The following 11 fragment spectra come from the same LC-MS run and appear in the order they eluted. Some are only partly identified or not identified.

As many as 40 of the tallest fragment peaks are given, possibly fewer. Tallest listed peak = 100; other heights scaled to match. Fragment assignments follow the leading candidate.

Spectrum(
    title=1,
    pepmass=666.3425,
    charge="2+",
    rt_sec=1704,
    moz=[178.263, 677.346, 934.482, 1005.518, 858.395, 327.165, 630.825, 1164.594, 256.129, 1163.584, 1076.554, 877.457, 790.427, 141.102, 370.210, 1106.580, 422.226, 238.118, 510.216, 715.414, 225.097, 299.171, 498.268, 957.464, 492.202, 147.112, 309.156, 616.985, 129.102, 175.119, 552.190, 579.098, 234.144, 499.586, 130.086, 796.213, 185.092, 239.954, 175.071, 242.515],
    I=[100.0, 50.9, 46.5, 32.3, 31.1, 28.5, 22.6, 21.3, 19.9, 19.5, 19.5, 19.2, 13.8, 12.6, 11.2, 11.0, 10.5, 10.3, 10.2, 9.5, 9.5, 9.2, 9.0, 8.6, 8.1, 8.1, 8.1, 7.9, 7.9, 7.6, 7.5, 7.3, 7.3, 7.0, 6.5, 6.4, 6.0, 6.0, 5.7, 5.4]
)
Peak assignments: y1-H2O = 129.102; y1-NH3 = 130.086; a2 = 141.102; y1 = 147.112; int. PS = 185.092; y2 = 234.144; b3-H2O = 238.118; b3 = 256.129; a4 = 299.171; b4-H2O = 309.156; b4 = 327.165; y4 = 422.226; y14++ = 630.825; y7 = 677.346; y8 = 790.427; y9 = 877.457; y10 = 934.482; y11 = 1005.518; y12 = 1076.554; y13 = 1163.584; y13 isotope = 1164.594
Match: APSAAGSLPSASTSK
How sure: firm

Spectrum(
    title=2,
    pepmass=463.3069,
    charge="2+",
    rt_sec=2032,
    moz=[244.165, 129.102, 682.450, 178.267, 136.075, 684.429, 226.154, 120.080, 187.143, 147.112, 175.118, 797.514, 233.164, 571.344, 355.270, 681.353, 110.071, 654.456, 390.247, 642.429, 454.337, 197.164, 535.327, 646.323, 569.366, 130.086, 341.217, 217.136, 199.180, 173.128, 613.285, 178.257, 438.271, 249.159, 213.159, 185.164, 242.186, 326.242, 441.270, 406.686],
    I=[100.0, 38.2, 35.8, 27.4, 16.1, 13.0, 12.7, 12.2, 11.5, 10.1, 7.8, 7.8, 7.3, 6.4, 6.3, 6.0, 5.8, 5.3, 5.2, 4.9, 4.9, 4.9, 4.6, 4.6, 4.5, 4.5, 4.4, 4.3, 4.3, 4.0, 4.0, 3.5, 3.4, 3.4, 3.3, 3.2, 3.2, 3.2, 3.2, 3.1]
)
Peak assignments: y1-H2O = 129.102; y1-NH3 = 130.086; y1 = 147.112; int. IV-CO = 185.164; int. IV = 213.159; y2-H2O = 226.154; b2 = 242.186; y2 = 244.165; int. LIV = 326.242; b3 = 355.270; int. IVLD = 441.270; b4 = 454.337; y5 = 571.344; a6 = 654.456; b6 = 682.450; y6 = 684.429; y7 = 797.514
Match: KLIVLDPK
How sure: firm

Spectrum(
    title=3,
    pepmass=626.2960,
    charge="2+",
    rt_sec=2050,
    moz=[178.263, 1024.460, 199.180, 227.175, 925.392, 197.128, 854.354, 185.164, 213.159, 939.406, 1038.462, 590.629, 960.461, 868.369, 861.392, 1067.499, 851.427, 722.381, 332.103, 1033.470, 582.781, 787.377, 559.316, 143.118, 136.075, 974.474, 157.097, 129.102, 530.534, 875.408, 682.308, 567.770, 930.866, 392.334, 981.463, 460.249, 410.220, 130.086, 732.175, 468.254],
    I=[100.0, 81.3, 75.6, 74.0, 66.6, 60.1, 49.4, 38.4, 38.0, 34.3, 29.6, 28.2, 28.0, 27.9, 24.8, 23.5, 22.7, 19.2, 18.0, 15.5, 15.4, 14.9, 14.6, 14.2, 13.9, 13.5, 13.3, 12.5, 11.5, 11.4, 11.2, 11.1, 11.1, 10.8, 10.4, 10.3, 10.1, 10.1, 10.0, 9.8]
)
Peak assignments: imm Y = 136.075; a2 = 157.097; y4 = 460.249; y5 = 559.316; y10++ = 582.781; y6 = 722.381; y7 = 851.427; y9 = 1067.499
Match: SPSEEYVEVGR
How sure: good
Likely co-fragmented peptide: ILVAGDSM(ox)DSVK/2 at m/z 625.82, with b2 = 227.175; y6 = 682.308; y8 = 854.354; y9 = 925.392; y10 = 1024.460

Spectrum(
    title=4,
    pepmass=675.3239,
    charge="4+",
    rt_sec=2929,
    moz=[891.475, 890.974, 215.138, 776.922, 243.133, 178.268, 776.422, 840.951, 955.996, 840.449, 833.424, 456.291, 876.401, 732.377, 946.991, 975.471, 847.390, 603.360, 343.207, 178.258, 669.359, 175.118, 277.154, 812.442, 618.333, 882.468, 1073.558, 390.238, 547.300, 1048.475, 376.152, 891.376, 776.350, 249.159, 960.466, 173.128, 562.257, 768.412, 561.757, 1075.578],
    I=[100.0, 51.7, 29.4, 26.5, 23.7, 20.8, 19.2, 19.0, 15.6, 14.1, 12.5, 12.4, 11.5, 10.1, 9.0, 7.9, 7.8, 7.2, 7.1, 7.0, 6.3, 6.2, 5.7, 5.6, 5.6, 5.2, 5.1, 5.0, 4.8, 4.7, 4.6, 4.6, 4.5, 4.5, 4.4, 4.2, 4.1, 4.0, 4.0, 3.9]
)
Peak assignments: y1 = 175.118; y3 = 343.207; y4 = 456.291; y5 = 603.360
Match: MKDSETLKPDHFEESGYTFIAPR
How sure: tentative
Likely co-fragmented peptide: LETGAPRPPATVTNAVSWR/3 at m/z 675.03, with b2 = 243.133; y4 = 547.300; y5 = 618.333; y6 = 732.377; y7 = 833.424

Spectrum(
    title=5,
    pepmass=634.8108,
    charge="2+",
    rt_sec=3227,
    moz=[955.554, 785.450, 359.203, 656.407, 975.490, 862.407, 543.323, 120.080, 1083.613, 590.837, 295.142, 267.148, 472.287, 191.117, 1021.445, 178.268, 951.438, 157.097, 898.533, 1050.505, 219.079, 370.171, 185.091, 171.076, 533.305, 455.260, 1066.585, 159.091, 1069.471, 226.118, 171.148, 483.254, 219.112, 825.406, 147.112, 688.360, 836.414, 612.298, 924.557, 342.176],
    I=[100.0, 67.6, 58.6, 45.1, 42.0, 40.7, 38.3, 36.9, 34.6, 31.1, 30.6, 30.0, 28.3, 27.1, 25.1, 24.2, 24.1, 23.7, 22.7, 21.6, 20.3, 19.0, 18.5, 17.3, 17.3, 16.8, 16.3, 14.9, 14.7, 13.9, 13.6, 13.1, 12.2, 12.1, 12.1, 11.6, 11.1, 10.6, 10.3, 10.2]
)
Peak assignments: imm F = 120.080; y1 = 147.112; a2 = 191.117; b2 = 219.112; y7 = 836.414; y8 = 951.438; y9 = 1050.505
Match: AFVDFNEGEIK
How sure: good
Likely co-fragmented peptide: SPQGLELALPSR/2 at m/z 634.35, with b2 = 185.091; y3 = 359.203; b4 = 370.171; y4 = 472.287; b5 = 483.254; y5 = 543.323; b6 = 612.298; y6 = 656.407; y7 = 785.450; y8 = 898.533; y9 = 955.554; y10 = 1083.613

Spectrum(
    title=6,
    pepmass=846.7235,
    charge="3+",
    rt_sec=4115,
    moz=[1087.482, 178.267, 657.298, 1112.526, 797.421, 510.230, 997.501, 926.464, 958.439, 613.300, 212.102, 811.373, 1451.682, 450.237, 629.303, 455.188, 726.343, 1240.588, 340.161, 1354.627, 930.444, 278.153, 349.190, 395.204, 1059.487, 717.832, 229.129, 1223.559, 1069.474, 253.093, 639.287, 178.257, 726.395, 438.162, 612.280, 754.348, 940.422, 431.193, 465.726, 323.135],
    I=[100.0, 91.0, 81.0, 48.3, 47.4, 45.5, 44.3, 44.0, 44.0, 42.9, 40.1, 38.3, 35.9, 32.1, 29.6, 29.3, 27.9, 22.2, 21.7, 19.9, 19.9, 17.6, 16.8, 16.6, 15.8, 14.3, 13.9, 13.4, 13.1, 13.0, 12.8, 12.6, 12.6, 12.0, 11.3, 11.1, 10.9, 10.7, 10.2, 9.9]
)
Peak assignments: int. PN = 212.102; int. HD = 253.093; y2 = 278.153; int. PNQ = 340.161; y3 = 349.190; b4 = 395.204; int. PGFE = 431.193; y4 = 450.237; int. PNQD = 455.188; b5 = 510.230; y11-NH3++ = 612.280; y5 = 613.300; a6 = 629.303; b6-H2O = 639.287; b6 = 657.298; y13-NH3++ = 717.832; y13++ = 726.343; b7 = 754.348; y7 = 797.421; b8 = 811.373; y8 = 926.464; a9 = 930.444; b9-H2O = 940.422; b9 = 958.439; y9 = 997.501; a10 = 1059.487; b10-H2O = 1069.474; b10 = 1087.482; y10 = 1112.526; y11-NH3 = 1223.559; y11 = 1240.588; y12 = 1354.627; y13 = 1451.682
Match: GSIHDFPGFEPNQDAEALYTAMK
How sure: firm

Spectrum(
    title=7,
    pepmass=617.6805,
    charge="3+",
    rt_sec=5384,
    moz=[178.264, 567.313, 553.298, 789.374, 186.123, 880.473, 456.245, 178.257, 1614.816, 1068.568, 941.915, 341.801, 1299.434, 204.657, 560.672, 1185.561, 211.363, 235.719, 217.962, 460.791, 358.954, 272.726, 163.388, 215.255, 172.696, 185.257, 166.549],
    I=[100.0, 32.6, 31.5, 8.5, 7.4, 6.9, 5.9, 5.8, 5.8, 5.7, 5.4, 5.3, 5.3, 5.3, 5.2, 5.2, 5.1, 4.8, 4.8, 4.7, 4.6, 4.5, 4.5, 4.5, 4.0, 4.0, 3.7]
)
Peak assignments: y4 = 456.245; y5 = 553.298; y10 = 1068.568
Match: LEQLVSILMASIPPPDK
How sure: tentative

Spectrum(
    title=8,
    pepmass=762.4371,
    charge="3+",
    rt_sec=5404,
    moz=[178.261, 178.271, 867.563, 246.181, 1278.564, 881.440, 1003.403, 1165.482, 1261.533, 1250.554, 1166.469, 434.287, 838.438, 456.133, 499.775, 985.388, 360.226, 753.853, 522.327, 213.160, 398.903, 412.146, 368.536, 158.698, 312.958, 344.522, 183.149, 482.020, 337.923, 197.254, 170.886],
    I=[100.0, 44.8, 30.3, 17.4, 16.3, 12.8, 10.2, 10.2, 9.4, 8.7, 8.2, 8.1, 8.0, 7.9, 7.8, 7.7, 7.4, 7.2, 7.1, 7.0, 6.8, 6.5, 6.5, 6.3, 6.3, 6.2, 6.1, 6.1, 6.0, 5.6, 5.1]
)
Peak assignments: b2 = 213.160; b3 = 360.226; y8++ = 434.287; y8 = 867.563
Match: VIFLQGGGSGQFGAVPLNLIGLK
How sure: tentative

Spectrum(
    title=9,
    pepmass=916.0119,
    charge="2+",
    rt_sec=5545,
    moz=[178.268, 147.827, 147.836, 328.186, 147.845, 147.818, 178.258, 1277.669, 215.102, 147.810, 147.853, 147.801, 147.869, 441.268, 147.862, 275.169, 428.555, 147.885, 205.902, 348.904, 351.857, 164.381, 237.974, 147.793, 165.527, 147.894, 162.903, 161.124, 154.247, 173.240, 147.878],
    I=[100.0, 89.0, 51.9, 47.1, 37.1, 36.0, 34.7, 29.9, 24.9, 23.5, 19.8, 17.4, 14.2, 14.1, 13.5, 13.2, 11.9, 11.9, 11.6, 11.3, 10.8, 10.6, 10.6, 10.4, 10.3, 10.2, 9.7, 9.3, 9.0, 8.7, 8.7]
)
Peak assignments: b2 = 215.102; b3 = 328.186; b4 = 441.268; y13 = 1277.669
Match: DVLILGGGDGGILYEIVK
How sure: tentative

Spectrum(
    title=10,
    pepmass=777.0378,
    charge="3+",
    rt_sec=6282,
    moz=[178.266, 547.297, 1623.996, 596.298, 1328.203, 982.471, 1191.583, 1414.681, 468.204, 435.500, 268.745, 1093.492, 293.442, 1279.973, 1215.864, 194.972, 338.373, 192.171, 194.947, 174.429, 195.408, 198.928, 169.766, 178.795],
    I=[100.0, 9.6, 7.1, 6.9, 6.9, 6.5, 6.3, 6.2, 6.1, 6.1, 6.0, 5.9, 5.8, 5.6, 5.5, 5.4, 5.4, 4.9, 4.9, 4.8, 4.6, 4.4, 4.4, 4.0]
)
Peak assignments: b4 = 468.204; y5 = 547.297; y11++ = 596.298; y11 = 1191.583
Match: (pyro)-QLENVLDDLDPESAM(ox)LPAGFR
How sure: tentative

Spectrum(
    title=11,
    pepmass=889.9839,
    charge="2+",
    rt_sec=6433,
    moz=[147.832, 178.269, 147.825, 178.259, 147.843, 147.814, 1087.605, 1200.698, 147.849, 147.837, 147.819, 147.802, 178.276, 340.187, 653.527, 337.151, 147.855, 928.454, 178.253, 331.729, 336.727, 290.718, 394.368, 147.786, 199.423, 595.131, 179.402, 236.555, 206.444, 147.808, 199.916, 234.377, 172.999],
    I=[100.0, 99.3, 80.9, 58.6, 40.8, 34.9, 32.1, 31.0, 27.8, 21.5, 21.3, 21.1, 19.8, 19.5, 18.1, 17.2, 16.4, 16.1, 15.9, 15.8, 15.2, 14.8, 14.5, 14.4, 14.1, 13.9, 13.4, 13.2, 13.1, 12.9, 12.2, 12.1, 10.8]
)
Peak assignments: b3 = 337.151; y10 = 1087.605; y11 = 1200.698
Match: (pyro)-QQPLELAVQEVSSVLR
How sure: tentative

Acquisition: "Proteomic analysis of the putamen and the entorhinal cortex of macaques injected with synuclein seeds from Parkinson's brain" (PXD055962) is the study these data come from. Baboons were injected in the striatum with small or large alpha-synuclein proteopathic seeds purified from Parkinson's disease brains to study prion-like spreading in primates. Proteomics of the putamen (local) and entorhinal cortex (distant) was performed to assess temporal and spatial responses to seed injection. Experimental condition: organism: Papio (baboon). Enzymatic digestion was performed using trypsin. Which instrument and fragmentation? Orbitrap Fusion Lumos and HCD.